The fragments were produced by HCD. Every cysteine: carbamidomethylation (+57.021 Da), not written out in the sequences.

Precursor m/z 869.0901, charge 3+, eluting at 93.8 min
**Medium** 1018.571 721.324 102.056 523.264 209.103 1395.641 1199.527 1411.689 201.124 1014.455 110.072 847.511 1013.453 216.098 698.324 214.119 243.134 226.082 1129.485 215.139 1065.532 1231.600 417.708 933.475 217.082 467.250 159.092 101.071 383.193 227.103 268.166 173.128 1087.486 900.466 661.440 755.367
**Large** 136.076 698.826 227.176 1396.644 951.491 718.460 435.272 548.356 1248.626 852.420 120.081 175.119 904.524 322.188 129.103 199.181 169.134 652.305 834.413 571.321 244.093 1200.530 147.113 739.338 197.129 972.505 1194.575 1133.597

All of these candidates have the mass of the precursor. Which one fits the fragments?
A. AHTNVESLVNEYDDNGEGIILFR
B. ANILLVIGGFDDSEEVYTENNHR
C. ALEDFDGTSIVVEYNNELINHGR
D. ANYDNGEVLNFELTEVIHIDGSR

The answer is A. b and y ion matches: 20 for A, 1 for B, 1 for C and 1 for D.

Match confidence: 99%
Annotated peaks: Imm-E 102.06, Imm-H 110.07, Imm-F 120.08, Imm-Y 136.08, SL-CO internal 173.13, y(1) 175.12, II-CO internal 199.18, SL internal 201.12, b(2) 209.10, NV internal 214.12, TN internal 216.10, ES internal 217.08, NE-H2O internal 226.08, II internal 227.18, NE internal 244.09, y(2) 322.19, b(8)-H2O++ 417.71, y(3) 435.27, b(5) 523.26, y(4) 548.36, b(6) 652.31, y(5) 661.44, y(6) 718.46, b(7)-H2O 721.32, b(7) 739.34, b(8)-H2O 834.41, y(7) 847.51, b(8) 852.42, y(8) 904.52, b(9)-H2O 933.48, b(9) 951.49, y(9) 1018.57, b(10) 1065.53, y(10) 1133.60, b(11) 1194.58, y(11)-NH3 1231.60, y(11) 1248.63, y(12) 1411.69